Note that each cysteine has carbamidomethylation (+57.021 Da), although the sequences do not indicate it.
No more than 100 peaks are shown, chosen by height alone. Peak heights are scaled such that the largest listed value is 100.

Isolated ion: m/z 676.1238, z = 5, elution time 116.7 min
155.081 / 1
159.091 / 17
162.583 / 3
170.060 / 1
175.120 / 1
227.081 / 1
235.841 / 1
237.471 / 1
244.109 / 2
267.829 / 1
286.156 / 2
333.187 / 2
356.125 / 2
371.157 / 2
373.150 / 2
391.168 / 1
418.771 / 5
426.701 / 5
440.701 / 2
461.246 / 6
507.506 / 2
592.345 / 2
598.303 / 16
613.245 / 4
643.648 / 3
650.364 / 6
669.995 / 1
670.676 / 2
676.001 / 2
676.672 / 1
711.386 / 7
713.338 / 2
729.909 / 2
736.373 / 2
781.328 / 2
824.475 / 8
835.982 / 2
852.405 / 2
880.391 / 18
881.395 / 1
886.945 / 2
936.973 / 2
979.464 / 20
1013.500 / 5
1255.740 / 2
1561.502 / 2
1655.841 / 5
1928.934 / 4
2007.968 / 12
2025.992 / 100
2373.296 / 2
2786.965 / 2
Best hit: VDCHTGPIVWGEPGTN(+0.98)GQHAFYQLIHQGTR
Probability: 35%
Marked peaks:
  2025.992 y18
  979.464 b9
  880.391 b8
  159.091 Imm-W
  598.303 y5
  2007.968 y18-H2O
  824.475 y7
  711.386 y6
  461.246 y4
  1655.841 y14
  1013.500 y18(2+)
  1928.934 y17
  613.245 b5
  643.648 y17(3+)
  371.157 internal-PGTN(+0.98)
  333.187 y3
  440.701 b8(2+)
  373.150 internal-WGE
  852.405 a8
  286.156 internal-VW
  244.109 internal-WG
  175.120 y1
  155.081 internal-GP
  881.395 b8 13C

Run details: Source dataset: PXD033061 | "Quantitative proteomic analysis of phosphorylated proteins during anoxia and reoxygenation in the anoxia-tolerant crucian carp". The sample analysed here came from Carassius carassius. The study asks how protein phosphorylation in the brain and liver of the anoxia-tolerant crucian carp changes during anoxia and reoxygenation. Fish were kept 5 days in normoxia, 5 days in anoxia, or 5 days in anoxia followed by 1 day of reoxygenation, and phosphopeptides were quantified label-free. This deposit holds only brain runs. Conditions of this sample: material: brain; extract: phosphopeptides (TiO2 enrichment). Protease: trypsin. Instrument | Q Exactive.